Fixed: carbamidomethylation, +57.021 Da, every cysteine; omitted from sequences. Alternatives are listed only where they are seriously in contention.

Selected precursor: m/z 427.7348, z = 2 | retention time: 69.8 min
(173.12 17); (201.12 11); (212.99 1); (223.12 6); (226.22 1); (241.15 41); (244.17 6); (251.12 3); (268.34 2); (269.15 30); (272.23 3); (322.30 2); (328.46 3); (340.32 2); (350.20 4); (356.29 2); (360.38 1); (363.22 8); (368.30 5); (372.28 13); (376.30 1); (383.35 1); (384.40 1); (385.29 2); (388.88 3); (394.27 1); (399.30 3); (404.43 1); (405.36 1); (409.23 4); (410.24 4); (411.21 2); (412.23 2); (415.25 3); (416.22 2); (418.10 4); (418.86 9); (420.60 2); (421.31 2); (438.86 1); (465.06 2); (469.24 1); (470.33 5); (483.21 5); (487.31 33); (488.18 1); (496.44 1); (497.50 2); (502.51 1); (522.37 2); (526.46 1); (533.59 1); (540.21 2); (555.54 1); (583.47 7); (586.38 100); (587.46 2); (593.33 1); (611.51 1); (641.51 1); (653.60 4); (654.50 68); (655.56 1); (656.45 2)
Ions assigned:
- 244.17: y2
- 372.28: y4
- 487.31: y5
- 586.38: y6
- 269.15: b2
- 368.30: b3
- 483.21: b4
- 470.33: y5-NH3
- 251.12: b2-H2O
- 241.15: a2
- 418.86: precursor-H2O++
- 488.18: y5 isotope
- 587.46: y6 isotope
Proposed peptide: [Delta:H(2)C(2)]-ELVDGAPK, likely

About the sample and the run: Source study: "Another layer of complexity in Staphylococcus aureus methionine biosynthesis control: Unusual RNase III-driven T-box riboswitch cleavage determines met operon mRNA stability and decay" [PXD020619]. Sample organism: Staphylococcus aureus subsp. aureus str. Newman. The peptides result from digestion with trypsin. Spectra were acquired by CID fragmentation. Low-resolution MS/MS; allow 0.5 m/z on fragment masses.